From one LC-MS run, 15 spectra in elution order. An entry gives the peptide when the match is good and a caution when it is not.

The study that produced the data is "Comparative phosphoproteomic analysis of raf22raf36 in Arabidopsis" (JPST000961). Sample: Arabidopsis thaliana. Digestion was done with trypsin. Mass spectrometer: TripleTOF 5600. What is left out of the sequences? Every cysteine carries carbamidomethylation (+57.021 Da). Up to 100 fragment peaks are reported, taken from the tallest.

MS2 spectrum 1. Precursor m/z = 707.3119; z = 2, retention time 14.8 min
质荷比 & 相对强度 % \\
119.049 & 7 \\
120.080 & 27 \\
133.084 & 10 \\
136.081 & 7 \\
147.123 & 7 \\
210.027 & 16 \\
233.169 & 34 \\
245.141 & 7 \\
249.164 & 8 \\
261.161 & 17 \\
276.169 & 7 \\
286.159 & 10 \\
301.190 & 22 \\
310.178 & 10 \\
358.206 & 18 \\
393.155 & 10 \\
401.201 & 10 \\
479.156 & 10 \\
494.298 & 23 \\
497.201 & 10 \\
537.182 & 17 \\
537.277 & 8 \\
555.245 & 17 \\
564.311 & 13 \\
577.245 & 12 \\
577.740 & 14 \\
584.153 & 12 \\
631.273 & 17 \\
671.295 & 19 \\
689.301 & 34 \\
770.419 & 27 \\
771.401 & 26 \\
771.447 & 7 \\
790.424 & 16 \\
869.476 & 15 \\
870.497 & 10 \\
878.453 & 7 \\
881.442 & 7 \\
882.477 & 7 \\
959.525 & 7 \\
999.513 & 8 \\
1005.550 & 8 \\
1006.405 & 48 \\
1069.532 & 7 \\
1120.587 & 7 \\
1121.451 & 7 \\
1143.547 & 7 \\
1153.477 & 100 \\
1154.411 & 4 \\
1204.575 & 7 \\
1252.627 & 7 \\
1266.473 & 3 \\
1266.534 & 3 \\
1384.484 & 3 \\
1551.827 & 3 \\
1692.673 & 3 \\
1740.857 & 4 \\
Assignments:
y3	358.21
y8++	577.25
y9	1266.53
b2	261.16
b8	1153.48
a2	233.17
Imm-F	120.08
Peptide candidates:
1. FLIY[Phospho]EYM[Oxidation]PNK (confidence 0.75)
2. FLIYEY[Phospho]M[Oxidation]PNK (confidence 0.15)
Localization is not certain.

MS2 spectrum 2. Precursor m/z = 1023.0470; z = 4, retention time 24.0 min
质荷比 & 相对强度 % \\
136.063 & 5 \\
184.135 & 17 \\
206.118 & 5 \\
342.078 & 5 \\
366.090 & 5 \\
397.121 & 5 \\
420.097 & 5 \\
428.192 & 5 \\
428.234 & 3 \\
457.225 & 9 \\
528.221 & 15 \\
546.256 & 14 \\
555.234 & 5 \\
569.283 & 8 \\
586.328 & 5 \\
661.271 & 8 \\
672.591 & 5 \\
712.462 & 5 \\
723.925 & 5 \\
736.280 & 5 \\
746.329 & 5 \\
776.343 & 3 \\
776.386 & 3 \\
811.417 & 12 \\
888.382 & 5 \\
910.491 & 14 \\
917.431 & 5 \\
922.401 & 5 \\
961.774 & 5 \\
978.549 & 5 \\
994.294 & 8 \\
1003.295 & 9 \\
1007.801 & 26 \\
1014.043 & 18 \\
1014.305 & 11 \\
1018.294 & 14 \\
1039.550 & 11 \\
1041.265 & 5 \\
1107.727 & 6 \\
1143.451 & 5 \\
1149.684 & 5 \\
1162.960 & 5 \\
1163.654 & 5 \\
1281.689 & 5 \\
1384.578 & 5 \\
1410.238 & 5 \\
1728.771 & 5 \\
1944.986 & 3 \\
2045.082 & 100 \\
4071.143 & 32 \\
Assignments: none made
Peptide candidates: none found

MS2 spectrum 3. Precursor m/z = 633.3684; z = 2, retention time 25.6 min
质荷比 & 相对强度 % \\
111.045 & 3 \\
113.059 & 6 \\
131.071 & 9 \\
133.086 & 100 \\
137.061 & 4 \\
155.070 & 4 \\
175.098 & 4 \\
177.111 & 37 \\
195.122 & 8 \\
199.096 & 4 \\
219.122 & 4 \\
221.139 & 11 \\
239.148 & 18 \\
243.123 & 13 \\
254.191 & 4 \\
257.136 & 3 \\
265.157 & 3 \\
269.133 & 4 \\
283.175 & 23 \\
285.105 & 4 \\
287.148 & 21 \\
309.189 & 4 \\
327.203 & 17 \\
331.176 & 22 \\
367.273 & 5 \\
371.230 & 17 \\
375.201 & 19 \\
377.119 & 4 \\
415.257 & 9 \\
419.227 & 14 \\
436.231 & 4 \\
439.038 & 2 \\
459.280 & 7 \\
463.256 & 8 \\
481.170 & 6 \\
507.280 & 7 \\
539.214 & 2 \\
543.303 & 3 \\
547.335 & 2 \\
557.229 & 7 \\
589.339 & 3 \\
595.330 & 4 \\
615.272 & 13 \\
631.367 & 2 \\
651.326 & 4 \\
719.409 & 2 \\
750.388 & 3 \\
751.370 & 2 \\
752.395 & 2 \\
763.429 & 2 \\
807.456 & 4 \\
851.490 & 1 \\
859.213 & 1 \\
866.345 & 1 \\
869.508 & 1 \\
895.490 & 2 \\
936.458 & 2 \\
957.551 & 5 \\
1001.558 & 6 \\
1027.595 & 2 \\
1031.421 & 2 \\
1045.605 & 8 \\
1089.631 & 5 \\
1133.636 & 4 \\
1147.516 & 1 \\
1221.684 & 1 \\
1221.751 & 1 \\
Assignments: none made
Peptide candidates: none found

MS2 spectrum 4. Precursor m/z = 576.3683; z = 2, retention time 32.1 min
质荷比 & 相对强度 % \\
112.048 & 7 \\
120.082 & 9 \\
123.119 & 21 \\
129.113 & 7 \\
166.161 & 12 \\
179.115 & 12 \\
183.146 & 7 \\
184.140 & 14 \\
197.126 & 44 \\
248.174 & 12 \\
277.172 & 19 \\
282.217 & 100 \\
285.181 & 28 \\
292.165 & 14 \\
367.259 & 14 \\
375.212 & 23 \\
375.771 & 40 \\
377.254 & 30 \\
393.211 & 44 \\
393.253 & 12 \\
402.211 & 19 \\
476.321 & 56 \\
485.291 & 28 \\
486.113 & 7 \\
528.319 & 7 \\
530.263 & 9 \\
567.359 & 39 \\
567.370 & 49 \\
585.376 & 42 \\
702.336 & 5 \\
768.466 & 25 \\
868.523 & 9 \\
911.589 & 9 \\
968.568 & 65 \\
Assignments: none made
Peptide candidates: unidentified

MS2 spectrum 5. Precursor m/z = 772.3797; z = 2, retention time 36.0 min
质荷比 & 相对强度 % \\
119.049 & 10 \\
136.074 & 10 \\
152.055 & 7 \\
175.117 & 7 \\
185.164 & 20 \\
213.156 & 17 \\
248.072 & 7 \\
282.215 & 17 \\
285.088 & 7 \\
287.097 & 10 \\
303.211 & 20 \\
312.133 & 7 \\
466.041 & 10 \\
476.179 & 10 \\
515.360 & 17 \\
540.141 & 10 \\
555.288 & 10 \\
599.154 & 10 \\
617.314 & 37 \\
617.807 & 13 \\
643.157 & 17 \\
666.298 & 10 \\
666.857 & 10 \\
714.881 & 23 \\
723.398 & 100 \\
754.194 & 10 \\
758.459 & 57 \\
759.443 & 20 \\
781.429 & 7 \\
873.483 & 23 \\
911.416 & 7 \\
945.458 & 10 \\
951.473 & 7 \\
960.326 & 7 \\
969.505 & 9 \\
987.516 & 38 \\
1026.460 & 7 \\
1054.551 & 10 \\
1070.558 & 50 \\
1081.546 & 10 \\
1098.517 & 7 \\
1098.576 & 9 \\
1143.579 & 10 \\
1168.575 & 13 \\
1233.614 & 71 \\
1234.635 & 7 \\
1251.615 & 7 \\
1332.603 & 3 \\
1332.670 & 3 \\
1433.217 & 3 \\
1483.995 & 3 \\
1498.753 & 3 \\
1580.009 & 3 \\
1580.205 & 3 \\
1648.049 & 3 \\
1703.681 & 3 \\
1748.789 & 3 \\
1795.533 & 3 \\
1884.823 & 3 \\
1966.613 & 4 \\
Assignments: none made
Peptide candidates: no confident match

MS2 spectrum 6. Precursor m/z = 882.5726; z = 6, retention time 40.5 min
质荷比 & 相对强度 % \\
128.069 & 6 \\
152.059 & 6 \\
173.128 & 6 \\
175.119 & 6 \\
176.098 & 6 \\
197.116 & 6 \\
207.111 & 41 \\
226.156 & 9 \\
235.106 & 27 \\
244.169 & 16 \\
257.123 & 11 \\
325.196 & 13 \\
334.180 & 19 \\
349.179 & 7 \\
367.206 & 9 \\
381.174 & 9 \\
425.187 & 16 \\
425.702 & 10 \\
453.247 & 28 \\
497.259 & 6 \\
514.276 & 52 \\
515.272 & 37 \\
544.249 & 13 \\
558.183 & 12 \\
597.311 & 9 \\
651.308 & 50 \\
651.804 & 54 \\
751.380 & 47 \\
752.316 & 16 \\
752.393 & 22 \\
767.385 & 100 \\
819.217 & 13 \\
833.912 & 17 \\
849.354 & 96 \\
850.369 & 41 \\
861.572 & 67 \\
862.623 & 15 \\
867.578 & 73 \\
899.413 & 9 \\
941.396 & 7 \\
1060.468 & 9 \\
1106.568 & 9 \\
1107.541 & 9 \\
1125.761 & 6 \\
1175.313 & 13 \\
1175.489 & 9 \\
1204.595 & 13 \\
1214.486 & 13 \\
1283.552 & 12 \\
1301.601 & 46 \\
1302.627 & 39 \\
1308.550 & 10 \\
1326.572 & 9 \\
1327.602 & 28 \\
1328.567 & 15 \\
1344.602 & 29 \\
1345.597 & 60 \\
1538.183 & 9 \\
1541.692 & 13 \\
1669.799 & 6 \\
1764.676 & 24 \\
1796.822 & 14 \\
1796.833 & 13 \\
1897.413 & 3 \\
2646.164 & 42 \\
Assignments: none made
Peptide candidates: no reliable match

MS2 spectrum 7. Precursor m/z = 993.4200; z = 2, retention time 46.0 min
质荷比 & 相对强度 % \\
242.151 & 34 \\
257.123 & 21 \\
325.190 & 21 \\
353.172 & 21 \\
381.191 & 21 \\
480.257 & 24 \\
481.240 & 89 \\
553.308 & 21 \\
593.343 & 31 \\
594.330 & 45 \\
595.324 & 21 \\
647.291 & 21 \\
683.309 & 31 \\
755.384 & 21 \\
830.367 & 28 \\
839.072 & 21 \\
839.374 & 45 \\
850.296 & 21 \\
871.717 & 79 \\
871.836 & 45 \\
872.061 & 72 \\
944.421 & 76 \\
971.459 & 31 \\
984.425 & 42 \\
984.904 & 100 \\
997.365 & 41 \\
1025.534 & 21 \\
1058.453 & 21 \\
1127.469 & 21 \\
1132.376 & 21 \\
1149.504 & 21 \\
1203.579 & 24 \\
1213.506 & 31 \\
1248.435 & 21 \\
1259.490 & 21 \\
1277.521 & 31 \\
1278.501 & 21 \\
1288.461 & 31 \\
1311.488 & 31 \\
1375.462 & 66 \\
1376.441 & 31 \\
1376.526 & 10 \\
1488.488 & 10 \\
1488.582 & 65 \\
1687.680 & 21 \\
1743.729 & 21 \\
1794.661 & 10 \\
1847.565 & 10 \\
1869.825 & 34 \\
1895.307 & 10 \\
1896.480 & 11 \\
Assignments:
y6	683.31
y7	830.37
y8	997.37
y11	1288.46
y13	1488.58
y15	1687.68
b2	242.15
y12-H3PO4	1277.52
b5-H2O	480.26
b5-NH3	481.24
b6-H2O	593.34
b6-NH3	594.33
b10-H2O	971.46
precursor-H3PO4++	944.42
precursor-H2O++	984.43
precursor-NH3++	984.90
Peptide candidates:
1. QLGAQLSGSM[Oxidation]S[Phospho]FSSQM[Oxidation]SK (confidence 0.50)
2. QLGAQLSGS[Phospho]M[Oxidation]SFSSQM[Oxidation]SK (confidence 0.20)
3. QLGAQLSGSM[Oxidation]SFSSQM[Oxidation]S[Phospho]K (confidence 0.10)
Localization is not certain.

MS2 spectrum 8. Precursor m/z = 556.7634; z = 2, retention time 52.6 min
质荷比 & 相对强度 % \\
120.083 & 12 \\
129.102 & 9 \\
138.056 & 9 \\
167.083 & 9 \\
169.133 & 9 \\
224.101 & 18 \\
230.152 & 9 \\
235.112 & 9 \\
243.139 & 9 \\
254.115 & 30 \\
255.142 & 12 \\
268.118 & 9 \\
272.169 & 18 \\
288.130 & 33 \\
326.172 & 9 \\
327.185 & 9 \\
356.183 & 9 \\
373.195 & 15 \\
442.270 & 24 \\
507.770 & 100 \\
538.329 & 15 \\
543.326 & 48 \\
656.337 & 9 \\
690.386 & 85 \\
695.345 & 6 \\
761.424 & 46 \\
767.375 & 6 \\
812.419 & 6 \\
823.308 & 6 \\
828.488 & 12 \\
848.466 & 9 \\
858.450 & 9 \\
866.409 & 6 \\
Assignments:
y2	272.17
y4	442.27
y5	543.33
y6	690.39
y7	761.42
y8	848.47
y2-NH3	255.14
b2-H3PO4	167.08
b3-H3PO4	254.12
precursor-H3PO4++	507.77
Imm-F	120.08
Peptide candidates:
1. S[Phospho]PSAFTAVPR (confidence 0.98)
Mods: phosphorylation on S1
Precursor error: +5.3 ppm
Bonds covered: 6 of 9
Order not shown by the fragments: S1-P2, A7-V8, P9-R10

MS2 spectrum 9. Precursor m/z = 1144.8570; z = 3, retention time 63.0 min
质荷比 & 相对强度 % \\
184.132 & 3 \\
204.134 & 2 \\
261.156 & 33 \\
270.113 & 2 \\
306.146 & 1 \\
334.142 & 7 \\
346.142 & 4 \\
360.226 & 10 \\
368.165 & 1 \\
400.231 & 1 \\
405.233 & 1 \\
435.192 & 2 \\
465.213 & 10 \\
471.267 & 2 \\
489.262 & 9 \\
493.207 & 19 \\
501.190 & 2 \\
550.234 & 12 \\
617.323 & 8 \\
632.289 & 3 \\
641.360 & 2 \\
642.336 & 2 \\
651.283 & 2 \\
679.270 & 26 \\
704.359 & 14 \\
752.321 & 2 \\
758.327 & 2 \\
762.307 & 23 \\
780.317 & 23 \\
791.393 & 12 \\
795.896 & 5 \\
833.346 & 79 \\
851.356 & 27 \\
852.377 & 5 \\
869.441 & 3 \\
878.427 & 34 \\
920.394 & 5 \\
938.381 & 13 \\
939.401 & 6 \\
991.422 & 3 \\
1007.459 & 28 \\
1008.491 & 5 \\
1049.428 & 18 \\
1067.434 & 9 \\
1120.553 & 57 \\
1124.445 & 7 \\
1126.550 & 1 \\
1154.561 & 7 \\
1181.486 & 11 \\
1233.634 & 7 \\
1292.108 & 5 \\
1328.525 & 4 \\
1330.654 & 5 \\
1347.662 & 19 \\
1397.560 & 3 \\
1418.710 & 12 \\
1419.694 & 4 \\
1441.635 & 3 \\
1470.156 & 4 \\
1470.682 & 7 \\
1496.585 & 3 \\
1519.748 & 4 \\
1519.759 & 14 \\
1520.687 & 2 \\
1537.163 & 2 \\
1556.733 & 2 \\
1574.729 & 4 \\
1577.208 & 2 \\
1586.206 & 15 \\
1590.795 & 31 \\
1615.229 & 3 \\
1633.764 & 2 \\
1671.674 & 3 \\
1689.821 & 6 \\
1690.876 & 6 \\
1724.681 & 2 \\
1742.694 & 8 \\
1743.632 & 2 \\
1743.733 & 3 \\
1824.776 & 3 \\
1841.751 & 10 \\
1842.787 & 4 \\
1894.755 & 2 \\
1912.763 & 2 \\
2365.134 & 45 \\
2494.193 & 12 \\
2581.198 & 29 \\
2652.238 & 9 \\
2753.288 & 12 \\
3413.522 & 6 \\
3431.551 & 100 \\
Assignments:
y2	261.16
y3	360.23
y11	1441.64
y23	2753.29
y26++	1520.69
b14	1519.76
b15	1590.80
b15++	795.90
b26++	1537.16
Peptide candidates:
1. YNDVTSALTRPLTSAAS[Phospho]YDFKFM[Oxidation]SYM[Oxidation]VNK (confidence 0.20)
2. YNDVTSALTRPLTSAASY[Phospho]DFKFM[Oxidation]SYM[Oxidation]VNK (confidence 0.10)
3. YNDVTSALTRPLTSAASYDFKFM[Oxidation]S[Phospho]YM[Oxidation]VNK (confidence 0.05)
Localization is not certain.

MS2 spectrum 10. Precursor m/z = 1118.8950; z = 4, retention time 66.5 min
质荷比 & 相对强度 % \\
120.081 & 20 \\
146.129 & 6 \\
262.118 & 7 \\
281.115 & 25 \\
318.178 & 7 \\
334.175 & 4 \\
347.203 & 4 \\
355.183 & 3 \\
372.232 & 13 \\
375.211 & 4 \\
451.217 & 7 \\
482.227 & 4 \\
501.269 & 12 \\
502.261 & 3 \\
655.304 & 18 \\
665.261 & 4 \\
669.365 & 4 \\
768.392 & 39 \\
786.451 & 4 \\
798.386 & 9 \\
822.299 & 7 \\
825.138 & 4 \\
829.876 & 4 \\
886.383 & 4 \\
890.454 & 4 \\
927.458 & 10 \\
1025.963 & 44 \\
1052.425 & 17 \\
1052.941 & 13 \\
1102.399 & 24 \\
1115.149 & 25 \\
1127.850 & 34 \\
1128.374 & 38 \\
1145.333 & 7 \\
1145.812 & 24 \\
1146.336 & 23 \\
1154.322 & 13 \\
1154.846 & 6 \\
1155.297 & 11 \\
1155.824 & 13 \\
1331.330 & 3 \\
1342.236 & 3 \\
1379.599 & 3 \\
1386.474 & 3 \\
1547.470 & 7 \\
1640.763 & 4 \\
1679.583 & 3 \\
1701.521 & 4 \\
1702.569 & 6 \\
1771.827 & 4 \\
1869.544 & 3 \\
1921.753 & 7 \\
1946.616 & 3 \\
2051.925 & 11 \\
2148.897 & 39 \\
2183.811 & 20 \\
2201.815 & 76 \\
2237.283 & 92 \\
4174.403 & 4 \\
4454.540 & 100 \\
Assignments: none made
Peptide candidates: no confident match

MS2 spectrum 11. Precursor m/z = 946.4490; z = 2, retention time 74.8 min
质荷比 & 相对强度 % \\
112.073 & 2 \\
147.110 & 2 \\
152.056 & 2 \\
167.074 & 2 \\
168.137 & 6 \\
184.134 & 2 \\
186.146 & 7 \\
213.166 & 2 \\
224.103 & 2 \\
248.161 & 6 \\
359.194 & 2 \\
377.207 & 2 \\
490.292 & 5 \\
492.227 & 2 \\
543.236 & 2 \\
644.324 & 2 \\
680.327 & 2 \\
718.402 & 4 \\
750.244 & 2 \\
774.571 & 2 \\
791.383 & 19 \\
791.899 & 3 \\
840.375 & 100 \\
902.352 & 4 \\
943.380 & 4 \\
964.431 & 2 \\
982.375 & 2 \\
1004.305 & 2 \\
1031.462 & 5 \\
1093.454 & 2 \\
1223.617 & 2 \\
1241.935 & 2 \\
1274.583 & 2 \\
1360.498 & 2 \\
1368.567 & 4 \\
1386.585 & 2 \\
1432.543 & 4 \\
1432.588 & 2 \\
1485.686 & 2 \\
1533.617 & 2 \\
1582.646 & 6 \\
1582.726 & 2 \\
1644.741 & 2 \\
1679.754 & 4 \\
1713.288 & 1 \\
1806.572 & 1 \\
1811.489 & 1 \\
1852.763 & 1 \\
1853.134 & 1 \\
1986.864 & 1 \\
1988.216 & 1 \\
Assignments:
y1	147.11
y2	248.16
y3	377.21
y4	490.29
y6	718.40
y11	1386.59
y13	1582.73
y14	1679.75
y14++	840.38
b14	1644.74
y3-H2O	359.19
y11-H2O	1368.57
y14-H3PO4++	791.38
int(PPVEQE)	680.33
Peptide candidates:
1. VLPPVEQES[Phospho]DVELETK (confidence 0.90)
Mods: phosphorylation on S9
Precursor error: -1.5 ppm
Bonds covered: 8 of 15
Order not shown by the fragments: V1-L2, P4-V5, E6-D10, V11-E12

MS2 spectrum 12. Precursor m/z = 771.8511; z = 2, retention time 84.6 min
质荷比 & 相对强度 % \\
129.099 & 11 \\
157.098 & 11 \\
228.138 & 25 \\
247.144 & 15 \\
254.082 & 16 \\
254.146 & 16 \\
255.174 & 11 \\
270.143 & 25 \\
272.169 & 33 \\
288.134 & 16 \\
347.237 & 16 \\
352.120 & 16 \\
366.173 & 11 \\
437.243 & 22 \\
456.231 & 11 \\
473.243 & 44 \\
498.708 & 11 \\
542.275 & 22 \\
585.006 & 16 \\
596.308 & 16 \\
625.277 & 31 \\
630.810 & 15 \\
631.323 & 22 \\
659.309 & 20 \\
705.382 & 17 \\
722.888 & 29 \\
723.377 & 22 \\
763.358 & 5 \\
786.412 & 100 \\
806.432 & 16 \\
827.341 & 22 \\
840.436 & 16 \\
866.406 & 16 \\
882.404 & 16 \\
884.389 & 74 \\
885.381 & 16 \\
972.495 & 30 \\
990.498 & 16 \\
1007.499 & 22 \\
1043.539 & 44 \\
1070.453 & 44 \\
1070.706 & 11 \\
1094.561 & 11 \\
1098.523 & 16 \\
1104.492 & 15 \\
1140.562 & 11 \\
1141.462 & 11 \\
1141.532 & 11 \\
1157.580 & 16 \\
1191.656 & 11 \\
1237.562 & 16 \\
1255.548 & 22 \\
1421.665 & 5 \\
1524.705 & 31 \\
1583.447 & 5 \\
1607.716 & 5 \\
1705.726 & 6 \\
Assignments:
y2	272.17
y8	884.39
y9	1070.45
y11	1255.55
b5	473.24
b6	659.31
y8-H3PO4	786.41
y9-H3PO4	972.50
y10-H3PO4	1043.54
y11-H3PO4	1157.58
b3-H2O	270.14
Peptide candidates:
1. SSLNAWGTSSLS[Phospho]PR (confidence 0.60)
2. SSLNAWGTSS[Phospho]LSPR (confidence 0.15)
3. SSLNAWGTS[Phospho]SLSPR (confidence 0.10)
Localization is not certain.

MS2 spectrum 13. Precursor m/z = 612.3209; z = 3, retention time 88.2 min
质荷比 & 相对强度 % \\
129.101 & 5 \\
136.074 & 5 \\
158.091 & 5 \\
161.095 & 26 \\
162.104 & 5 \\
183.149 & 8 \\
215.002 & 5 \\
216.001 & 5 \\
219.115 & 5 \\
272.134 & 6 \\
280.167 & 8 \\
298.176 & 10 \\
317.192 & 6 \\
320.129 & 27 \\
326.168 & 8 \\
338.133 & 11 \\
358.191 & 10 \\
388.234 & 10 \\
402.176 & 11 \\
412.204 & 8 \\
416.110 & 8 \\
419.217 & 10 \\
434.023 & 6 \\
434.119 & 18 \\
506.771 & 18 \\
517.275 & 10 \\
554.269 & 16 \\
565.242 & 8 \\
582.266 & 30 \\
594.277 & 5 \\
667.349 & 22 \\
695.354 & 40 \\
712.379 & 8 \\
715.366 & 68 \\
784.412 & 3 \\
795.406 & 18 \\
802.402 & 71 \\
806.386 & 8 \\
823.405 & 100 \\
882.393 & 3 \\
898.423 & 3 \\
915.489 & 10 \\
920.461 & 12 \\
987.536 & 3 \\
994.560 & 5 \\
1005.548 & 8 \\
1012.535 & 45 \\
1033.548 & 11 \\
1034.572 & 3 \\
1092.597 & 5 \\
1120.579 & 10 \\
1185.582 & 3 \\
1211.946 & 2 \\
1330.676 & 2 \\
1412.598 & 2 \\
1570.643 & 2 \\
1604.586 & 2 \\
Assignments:
y3	317.19
y4	388.23
y5	517.28
y7	715.37
y7++	358.19
y8	802.40
y9	915.49
y10	1012.54
y10++	506.77
b2	272.13
b4	582.27
b5	695.35
b6	823.41
b6++	412.20
b7	920.46
b8	1033.55
b9	1120.58
b14++	795.41
y1-NH3	158.09
b3-NH3	402.18
b4-NH3	565.24
b6-NH3	806.39
a4	554.27
a8	1005.55
int(PLS-H2O)	280.17
int(PLS)	298.18
Imm-Y	136.07
Peptide candidates:
1. DRFYIQPLSPTEAAAR (confidence 0.99)
Mods: none
Precursor error: +1.9 ppm
Bonds covered: 11 of 15
Order not shown by the fragments: D1-R2, F3-Y4, P10-T11, A15-R16

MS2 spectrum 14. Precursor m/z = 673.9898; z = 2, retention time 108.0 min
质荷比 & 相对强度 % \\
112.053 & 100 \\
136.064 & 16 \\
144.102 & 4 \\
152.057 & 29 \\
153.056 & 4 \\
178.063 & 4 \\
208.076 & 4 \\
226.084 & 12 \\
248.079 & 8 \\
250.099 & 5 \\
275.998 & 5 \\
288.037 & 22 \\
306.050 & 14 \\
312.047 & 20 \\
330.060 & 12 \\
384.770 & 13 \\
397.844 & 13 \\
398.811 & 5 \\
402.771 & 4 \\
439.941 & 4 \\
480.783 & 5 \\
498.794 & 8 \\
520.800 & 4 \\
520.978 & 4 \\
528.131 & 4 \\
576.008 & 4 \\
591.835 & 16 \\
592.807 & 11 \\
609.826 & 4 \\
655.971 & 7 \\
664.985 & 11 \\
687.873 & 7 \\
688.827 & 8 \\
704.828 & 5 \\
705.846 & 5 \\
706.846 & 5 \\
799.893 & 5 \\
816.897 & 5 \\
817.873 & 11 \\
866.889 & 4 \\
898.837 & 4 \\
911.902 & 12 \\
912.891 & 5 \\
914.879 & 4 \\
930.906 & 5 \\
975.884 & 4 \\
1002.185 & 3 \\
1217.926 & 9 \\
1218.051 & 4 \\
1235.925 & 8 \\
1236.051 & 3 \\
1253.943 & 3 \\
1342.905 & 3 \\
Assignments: none made
Peptide candidates: no peptide assigned

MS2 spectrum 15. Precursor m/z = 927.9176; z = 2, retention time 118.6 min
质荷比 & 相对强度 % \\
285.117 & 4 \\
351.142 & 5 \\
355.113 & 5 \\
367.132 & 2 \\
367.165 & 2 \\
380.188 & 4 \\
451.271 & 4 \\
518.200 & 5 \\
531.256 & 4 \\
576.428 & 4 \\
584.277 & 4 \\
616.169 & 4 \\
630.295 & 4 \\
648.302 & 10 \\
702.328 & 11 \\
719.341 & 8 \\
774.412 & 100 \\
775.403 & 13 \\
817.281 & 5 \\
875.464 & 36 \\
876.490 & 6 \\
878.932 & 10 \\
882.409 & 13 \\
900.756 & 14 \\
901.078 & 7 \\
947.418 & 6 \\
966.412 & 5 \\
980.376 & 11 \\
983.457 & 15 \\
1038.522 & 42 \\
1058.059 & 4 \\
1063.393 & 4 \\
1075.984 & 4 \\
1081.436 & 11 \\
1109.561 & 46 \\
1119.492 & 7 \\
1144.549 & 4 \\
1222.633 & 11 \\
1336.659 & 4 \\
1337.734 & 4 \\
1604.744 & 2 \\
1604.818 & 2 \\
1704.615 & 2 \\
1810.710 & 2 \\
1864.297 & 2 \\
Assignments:
y3	451.27
y6	774.41
y7	875.46
y8	1038.52
y9	1109.56
y10	1222.63
y13	1604.74
b8	980.38
b9	1081.44
b5-NH3	616.17
b6-H3PO4	648.30
b7-H3PO4	719.34
b8-H3PO4	882.41
b9-H3PO4	983.46
precursor-H3PO4++	878.93
Peptide candidates:
1. SYS[Phospho]TNLAYTPPEYLR (confidence 0.45)
2. SYST[Phospho]NLAYTPPEYLR (confidence 0.30)
3. S[Phospho]YSTNLAYTPPEYLR (confidence 0.25)
Localization is not certain.